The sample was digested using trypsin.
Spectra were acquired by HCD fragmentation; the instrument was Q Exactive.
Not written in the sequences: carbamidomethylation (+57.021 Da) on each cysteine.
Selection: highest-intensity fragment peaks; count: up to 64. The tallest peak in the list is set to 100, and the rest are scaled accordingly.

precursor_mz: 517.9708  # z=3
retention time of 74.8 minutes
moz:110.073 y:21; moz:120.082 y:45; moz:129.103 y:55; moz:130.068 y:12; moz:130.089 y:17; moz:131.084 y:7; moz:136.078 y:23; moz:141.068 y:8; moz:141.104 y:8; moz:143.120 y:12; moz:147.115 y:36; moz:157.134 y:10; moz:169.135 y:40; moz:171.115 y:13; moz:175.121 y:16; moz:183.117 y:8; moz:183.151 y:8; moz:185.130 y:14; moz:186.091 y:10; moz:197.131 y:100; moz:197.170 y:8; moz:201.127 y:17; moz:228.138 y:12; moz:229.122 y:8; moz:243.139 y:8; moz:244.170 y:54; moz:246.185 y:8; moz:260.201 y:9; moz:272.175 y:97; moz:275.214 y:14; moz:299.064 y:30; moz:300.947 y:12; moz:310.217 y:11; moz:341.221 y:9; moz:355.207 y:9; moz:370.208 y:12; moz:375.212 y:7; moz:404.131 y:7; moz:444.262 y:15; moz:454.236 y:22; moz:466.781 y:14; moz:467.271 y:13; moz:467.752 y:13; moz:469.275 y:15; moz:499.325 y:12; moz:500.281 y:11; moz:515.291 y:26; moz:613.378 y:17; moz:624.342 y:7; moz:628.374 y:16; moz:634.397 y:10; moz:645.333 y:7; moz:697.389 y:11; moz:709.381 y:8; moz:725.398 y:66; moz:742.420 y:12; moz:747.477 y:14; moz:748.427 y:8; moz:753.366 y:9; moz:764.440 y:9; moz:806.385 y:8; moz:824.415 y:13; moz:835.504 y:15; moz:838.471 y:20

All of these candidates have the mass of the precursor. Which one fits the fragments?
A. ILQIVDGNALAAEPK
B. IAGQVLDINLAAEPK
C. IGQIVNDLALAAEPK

B
Matched ions (b and y): 4 for A, 9 for B and 5 for C.

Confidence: very strong
Peak assignments: y7-NH3+ 725.398, y1-H2O+ 129.103, y2+ 244.170, y1+ 147.115, y5+ 515.291, y8-NH3+ 838.471, y1-NH3+ 130.089, y6+ 628.374, b5+ 469.275, b2+ 185.130, y7+ 742.420, b4+ 370.208, b7+ 697.389, a2+ 157.134, internal QVL 341.221, y3-H2O+ 355.207